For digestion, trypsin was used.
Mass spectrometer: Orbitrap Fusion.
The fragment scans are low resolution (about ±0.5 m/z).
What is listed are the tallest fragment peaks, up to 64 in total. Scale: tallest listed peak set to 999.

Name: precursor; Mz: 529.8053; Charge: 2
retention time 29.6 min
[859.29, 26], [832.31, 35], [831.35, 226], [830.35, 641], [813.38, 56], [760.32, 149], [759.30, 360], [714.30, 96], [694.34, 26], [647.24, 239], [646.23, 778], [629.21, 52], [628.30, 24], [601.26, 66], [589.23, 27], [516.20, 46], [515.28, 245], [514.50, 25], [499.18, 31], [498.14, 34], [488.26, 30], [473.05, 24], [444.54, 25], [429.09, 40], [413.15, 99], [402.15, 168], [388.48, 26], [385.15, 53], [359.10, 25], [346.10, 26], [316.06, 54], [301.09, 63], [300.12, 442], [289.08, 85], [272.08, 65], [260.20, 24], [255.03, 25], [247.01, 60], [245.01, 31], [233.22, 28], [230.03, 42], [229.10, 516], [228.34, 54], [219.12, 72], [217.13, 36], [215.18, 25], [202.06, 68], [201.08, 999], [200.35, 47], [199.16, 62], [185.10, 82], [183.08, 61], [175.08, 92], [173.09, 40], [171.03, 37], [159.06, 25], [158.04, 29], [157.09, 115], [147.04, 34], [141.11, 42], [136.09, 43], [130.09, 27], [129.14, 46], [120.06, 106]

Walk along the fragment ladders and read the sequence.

Taking the precursor at m/z 529.8053 with its charge of 2+, we get a neutral mass of 1057.596 Da.

y-ion series, C-terminus onward, starting at 19.018 (water plus a proton):
y1 175.08: +156.06 = R
y2 289.08: +114.00 = N
y3 402.15: +113.07 = L/I
y4 515.28: +113.13 = L/I
y5 646.23: +130.95 = M
y6 759.30: +113.07 = L/I
y7 830.35: +71.05 = A
MH+ exceeds the last y ion by 228.25, corresponding to a gap that fits D + L/I, or E + V, or M + P, or N + N (order open)

Reading from the N-terminal end, the b series starts at a proton (1.007):
b2 229.10: +228.09 = a gap that fits D + L/I, or E + V, or M + P, or N + N (order open)
b3 300.12: +71.02 = A
b4 413.15: +113.03 = L/I

Combined: [228.09]ALMLLNR. These steps give only the mass of each gap. L is written for L/I.

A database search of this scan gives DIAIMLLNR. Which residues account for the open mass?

Gap 228.09 -> DI (228.111)
Calculated mass 1057.595 Da; observed 1057.596 Da.

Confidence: very high
Fragment assignments: y1-H2O+ 157.09; y1+ 175.08; a2+ 201.08; b2+ 229.10; y2+ 289.08; b3+ 300.12; y3+ 402.15; b4+ 413.15; y4+ 515.28; y5-H2O+ 628.30; y5+ 646.23; y5+ iso1 647.24; y6+ 759.30; y6+ iso1 760.32; y7-NH3+ 813.38; y7+ 830.35; y7+ iso1 831.35